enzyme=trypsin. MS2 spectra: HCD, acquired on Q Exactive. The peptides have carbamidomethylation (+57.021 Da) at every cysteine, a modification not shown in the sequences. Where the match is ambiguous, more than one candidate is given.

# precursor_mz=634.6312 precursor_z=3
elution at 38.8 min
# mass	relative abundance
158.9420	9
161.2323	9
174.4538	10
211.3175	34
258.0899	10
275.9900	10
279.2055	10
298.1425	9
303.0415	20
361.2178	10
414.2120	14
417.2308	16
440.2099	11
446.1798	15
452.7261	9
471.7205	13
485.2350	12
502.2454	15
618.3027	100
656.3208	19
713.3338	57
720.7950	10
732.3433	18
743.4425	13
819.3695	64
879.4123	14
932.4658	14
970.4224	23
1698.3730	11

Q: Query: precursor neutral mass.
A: 1900.872 Da [(m/z − 1.00728) × 3].

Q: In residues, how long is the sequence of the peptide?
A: Length: 16 residues.

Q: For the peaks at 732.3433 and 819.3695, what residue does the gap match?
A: The residue mass of serine (S) is 87.0320, which matches the gap of 87.0262.

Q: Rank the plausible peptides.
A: CERPIGPCISNPCVSR
Chance of being right: 99%

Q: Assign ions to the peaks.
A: 361.2178: y3 | 618.3027: y5 | 732.3433: y6 | 819.3695: y7 | 932.4658: y8 | 446.1798: b3 | 656.3208: b5 | 713.3338: b6 | 970.4224: b8 | 258.0899: int(PC)